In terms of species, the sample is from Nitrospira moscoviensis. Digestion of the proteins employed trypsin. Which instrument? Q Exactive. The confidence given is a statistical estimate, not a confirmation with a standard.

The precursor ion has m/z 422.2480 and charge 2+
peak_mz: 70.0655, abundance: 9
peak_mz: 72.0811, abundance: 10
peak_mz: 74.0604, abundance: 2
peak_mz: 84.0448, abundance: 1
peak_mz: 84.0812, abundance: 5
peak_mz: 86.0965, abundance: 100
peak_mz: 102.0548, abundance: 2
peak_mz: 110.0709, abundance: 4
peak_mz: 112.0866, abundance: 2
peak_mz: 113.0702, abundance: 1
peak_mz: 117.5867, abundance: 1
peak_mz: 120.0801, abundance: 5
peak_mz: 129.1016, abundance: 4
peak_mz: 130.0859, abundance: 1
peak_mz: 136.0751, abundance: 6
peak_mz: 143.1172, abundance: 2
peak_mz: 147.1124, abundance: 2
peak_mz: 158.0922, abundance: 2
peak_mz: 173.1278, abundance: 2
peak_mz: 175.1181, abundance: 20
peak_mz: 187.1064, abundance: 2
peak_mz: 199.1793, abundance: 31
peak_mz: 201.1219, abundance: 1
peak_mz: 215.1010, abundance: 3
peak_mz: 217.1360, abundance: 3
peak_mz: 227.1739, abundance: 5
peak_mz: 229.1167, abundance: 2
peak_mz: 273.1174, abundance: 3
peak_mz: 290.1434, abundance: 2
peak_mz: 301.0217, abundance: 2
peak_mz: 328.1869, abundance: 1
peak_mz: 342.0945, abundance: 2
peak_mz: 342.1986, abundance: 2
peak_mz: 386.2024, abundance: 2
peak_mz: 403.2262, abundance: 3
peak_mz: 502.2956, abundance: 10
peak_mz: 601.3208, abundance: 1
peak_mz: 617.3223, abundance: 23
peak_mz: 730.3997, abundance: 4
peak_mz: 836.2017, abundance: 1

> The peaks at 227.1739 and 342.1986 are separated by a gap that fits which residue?
A gap of 115.0247 fits aspartate (D), residue mass 115.0269.

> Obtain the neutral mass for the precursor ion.
That works out to 842.481 Da: (m/z − 1.00728) × 2.

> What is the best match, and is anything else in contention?
#1 LLDVLDR [secure, 99%]

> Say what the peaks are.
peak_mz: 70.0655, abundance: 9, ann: ?
peak_mz: 72.0811, abundance: 10, ann: V immonium
peak_mz: 74.0604, abundance: 2, ann: ?
peak_mz: 84.0448, abundance: 1, ann: ?
peak_mz: 84.0812, abundance: 5, ann: ?
peak_mz: 86.0965, abundance: 100, ann: L/I immonium
peak_mz: 102.0548, abundance: 2, ann: ?
peak_mz: 110.0709, abundance: 4, ann: ?
peak_mz: 112.0866, abundance: 2, ann: R-NH3 immonium
peak_mz: 113.0702, abundance: 1, ann: ?
peak_mz: 117.5867, abundance: 1, ann: ?
peak_mz: 120.0801, abundance: 5, ann: ?
peak_mz: 129.1016, abundance: 4, ann: ?
peak_mz: 130.0859, abundance: 1, ann: ?
peak_mz: 136.0751, abundance: 6, ann: ?
peak_mz: 143.1172, abundance: 2, ann: ?
peak_mz: 147.1124, abundance: 2, ann: ?
peak_mz: 158.0922, abundance: 2, ann: y1-NH3
peak_mz: 173.1278, abundance: 2, ann: ?
peak_mz: 175.1181, abundance: 20, ann: y1
peak_mz: 187.1064, abundance: 2, ann: internal DV-CO
peak_mz: 199.1793, abundance: 31, ann: a2
peak_mz: 201.1219, abundance: 1, ann: internal LD-CO
peak_mz: 215.1010, abundance: 3, ann: internal DV
peak_mz: 217.1360, abundance: 3, ann: ?
peak_mz: 227.1739, abundance: 5, ann: b2
peak_mz: 229.1167, abundance: 2, ann: internal LD
peak_mz: 273.1174, abundance: 3, ann: y2-NH3
peak_mz: 290.1434, abundance: 2, ann: y2
peak_mz: 301.0217, abundance: 2, ann: ?
peak_mz: 328.1869, abundance: 1, ann: internal LDV
peak_mz: 342.0945, abundance: 2, ann: ?
peak_mz: 342.1986, abundance: 2, ann: b3
peak_mz: 386.2024, abundance: 2, ann: y3-NH3
peak_mz: 403.2262, abundance: 3, ann: y3
peak_mz: 502.2956, abundance: 10, ann: y4
peak_mz: 601.3208, abundance: 1, ann: ?
peak_mz: 617.3223, abundance: 23, ann: y5
peak_mz: 730.3997, abundance: 4, ann: y6
peak_mz: 836.2017, abundance: 1, ann: ?

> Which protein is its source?
Novel STAND NTPase 5 domain-containing protein (NITMOv2_0746, A0A0K2G995), residues 490 to 496; number of other genes with the same peptide: 1.